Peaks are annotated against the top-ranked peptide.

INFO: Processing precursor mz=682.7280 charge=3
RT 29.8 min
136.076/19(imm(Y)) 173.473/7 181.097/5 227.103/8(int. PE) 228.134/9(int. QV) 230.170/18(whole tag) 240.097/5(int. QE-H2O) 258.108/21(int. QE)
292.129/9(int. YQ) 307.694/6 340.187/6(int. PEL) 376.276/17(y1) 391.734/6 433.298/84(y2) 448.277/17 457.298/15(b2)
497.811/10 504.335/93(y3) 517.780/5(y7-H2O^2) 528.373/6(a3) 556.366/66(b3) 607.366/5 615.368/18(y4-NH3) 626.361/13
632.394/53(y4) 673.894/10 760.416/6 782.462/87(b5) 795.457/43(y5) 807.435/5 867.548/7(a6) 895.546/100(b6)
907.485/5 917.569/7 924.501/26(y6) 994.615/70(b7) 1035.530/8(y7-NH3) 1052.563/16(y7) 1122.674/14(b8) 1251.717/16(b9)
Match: (+229.16)-VQVPELVQEYQAGK(+229.16) [0.99]
Modified residues: a TMT 6/10/11-plex tag on the N-terminus and a TMT 6/10/11-plex tag on K14; Molecular formula: C87[13C]8H154N20[15N]2O27; Calculated mass: 2045.1563 Da; Backbone bonds with an ion: 11 of 13; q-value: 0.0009; From protein: S-(hydroxymethyl)glutathione dehydrogenase (CHLRE_12g543350v5, A0A2K3D6Q9); Observed mass: 2045.162 Da; Order taken from the database: V1-Q2, P4-E5

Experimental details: The sample originates from Chlamydomonas reinhardtii. Peptides were produced with trypsin as the protease. Which instrument and fragmentation? Orbitrap Fusion and HCD.